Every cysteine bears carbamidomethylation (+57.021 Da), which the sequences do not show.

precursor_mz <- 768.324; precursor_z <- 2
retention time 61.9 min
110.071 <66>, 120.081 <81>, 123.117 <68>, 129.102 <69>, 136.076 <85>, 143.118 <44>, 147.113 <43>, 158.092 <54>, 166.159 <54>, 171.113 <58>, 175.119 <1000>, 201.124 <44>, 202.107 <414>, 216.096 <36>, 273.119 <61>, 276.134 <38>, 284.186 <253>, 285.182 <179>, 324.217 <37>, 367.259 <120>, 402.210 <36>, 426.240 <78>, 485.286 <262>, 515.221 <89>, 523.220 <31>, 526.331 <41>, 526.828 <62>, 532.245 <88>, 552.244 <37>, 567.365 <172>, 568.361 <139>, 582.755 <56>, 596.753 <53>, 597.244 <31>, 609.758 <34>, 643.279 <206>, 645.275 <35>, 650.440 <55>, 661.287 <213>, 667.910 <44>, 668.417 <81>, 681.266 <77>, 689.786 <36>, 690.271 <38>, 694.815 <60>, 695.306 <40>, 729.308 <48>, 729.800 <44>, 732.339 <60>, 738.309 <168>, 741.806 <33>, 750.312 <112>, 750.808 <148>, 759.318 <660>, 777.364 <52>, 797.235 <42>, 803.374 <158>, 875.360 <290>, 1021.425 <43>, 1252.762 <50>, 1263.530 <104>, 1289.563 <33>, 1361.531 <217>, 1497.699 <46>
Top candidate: no confident match
Neutral mass: 1534.633 Da

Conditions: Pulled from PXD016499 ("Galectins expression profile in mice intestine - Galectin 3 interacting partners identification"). In terms of species, the sample is from Mus musculus. Conditions of this sample: strain: C57BL/6; material: jejunum enterocytes. Proteins were cut into peptides with trypsin. Spectra were acquired by HCD fragmentation.